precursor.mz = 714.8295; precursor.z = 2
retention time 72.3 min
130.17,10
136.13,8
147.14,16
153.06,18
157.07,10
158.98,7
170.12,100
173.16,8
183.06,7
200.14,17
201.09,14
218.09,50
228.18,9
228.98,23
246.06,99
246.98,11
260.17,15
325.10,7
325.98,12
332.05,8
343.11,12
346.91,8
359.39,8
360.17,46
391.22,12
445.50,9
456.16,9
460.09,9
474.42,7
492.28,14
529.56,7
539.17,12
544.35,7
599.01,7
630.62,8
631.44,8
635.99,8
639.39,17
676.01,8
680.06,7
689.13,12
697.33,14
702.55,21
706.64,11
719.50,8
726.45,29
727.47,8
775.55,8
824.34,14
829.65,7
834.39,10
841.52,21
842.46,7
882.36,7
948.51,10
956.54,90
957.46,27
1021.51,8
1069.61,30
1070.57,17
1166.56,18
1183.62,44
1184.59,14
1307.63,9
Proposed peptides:
#1 NMNIDDSFTMLK	0.99
PTMs: none | Monoisotopic mass: 1427.6425 Da | Bonds covered: 10 of 11 | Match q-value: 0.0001 | Measured neutral mass: 1427.644 Da
Peak labels: 130.17 y1-NH3; 147.14 y1; 218.09 a2; 228.18 b2-H2O; 246.06 b2; 260.17 y2; 332.05 a3; 343.11 b3-NH3; 360.17 b3; 391.22 y3; 456.16 b4-NH3; 474.42 y4-H2O; 492.28 y4; 639.39 y5; 726.45 y6; 727.47 y6 iso1; 841.52 y7; 842.46 y7 iso1; 956.54 y8; 957.46 y8 iso1; 1021.51 b9-NH3; 1069.61 y9; 1070.57 y9 iso1; 1166.56 y10-NH3; 1183.62 y10; 1184.59 y10 iso1

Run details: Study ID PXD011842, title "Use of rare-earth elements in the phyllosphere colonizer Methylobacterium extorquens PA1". Sample source (organism): Methylorubrum extorquens PA1. For digestion, trypsin was used. Spectra were acquired by HCD fragmentation; the instrument was Orbitrap Fusion. The fragment scans are low resolution (about ±0.5 m/z).